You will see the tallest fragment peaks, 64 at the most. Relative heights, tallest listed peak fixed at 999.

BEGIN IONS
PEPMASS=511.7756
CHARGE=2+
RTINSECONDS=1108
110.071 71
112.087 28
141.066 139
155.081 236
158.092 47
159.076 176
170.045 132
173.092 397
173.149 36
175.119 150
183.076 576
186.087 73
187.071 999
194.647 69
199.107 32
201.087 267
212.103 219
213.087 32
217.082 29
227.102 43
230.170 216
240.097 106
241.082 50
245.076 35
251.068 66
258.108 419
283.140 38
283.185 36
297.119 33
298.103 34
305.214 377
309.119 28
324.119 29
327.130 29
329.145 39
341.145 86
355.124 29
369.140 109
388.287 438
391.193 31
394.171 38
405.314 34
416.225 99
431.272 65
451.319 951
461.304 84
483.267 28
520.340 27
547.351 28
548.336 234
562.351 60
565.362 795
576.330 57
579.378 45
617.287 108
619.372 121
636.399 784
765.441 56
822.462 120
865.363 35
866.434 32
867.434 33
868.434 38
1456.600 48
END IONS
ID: EAGEANK(tmtpro) (confidence 0.99)
Modifications: a TMTpro tag on K7
Chemical formula: C36[13C]7H72N10[15N]2O16
Monoisotopic mass: 1021.5365 Da
Mass error: +0.2 ppm
Backbone bonds with an ion: 5 of 6
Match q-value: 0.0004
Protein: Nucleoprotein TPR (Tpr, F6ZDS4)
Species: Mus musculus
Precursor neutral mass: 1021.537 Da
Residues whose order the peaks leave open: E1-A2
Interpreted peaks: 451.319 [y1] | 565.362 [y2] | 636.399 [y3] | 765.441 [y4] | 822.462 [y5] | 201.087 [b2] | 258.108 [b3] | 547.351 [y2-18] | 548.336 [y2-17] | 619.372 [y3-17] | 183.076 [b2-18] | 240.097 [b3-18] | 369.140 [b4-18] | 173.092 [a2] | 158.092 [AN-28 internal] | 159.076 [GE-28 internal] | 186.087 [AN internal] | 187.071 [GE internal] | 329.145 [AGEA internal] | 305.214 [intact tag]

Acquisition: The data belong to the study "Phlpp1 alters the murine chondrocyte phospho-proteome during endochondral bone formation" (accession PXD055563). Species sampled: Mus musculus. Experimental condition: material: chondrocytes; extract: total protein (unenriched); fraction: 05. Proteolysis: trypsin. The instrument in this experiment was Orbitrap Fusion Lumos.